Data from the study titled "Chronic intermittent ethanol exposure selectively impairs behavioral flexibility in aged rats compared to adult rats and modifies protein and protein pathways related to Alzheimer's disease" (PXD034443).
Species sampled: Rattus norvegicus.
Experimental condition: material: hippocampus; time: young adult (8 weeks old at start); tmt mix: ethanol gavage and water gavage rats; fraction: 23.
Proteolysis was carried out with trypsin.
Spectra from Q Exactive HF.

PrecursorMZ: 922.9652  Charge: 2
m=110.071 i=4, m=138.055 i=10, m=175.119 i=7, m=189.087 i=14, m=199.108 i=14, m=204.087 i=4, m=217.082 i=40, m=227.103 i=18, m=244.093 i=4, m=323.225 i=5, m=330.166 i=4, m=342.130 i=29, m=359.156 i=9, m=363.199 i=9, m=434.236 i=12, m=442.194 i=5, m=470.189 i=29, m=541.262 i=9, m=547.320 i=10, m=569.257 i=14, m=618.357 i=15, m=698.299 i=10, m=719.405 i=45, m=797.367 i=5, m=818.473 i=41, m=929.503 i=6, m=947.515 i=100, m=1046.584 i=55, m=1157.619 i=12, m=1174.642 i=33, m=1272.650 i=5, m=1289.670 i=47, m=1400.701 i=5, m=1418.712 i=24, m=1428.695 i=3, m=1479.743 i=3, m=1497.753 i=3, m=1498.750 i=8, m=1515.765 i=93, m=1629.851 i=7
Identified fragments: 175.12 y1; 189.09 a2; 199.11 internal-PE-CO; 217.08 b2; 227.10 internal-PE; 244.09 internal-DQ; 330.17 b3; 342.13 internal-PED; 363.20 y3; 434.24 y4; 470.19 internal-PEDQ; 547.32 y5; 569.26 internal-PEDQV; 618.36 y6; 698.30 internal-PEDQVE; 719.41 y7; 818.47 y8; 929.50 y9-H2O; 947.52 y9; 1046.58 y10; 1157.62 y11-NH3; 1174.64 y11; 1272.65 y12-NH3; 1289.67 y12; 1400.70 y13-H2O; 1418.71 y13; 1497.75 y14-H2O; 1498.75 y14-NH3; 1515.77 y14
Sequences that fit: {"SELPEDQVEVTALASTR": "firm"}
Chemical formula: C77H129N21O31; Calculated monoisotopic mass: 1843.9163 Da; Error: -0.3 ppm; Explained intensity: 92%; Bond coverage: 14 of 16; Neutral mass: 1843.916 Da